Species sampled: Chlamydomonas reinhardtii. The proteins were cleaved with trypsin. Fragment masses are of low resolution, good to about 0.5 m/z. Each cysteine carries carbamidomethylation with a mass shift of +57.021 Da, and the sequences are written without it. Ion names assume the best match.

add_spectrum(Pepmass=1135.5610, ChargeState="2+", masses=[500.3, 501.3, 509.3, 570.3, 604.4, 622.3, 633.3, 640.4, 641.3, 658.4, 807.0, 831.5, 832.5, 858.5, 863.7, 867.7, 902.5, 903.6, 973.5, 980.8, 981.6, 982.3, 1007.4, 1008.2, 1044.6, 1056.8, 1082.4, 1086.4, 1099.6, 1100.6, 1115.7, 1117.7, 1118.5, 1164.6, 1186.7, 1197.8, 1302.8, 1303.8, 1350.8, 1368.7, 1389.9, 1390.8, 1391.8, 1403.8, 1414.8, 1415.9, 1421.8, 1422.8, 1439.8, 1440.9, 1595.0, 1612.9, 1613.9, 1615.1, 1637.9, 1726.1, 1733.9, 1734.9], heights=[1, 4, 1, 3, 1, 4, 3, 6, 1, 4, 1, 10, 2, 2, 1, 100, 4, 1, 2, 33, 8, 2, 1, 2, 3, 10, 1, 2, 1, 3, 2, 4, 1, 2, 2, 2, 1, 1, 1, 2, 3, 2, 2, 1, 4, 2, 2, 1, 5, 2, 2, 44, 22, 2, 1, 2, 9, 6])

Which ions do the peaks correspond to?
1612.9 -> y17, 1613.9 -> y17 13C, 831.5 -> y8, 1056.8 -> y22++, 1734.9 -> b19, 640.4 -> b7-H2O, 1439.8 -> b16, 902.5 -> y9, 658.4 -> b7, 1414.8 -> y15, 1044.6 -> y11, 633.3 -> y6, 973.5 -> y10, 1440.9 -> b16 13C, 1368.7 -> b15, 1415.9 -> y15 13C, 832.5 -> y8 13C, 1421.8 -> b16-H2O, 1637.9 -> b18, 1422.8 -> b16-H2O 13C, 1350.8 -> b15-H2O, 903.6 -> y9 13C, 641.3 -> b7-H2O 13C

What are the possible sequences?
ASPSTTIPTPMAAAAAPTPSMNGK
Certainty: 0.99

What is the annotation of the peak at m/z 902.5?
Ion y9 is the peak at m/z 902.5: the last 9 residues (APTPSMNGK), charge 1+.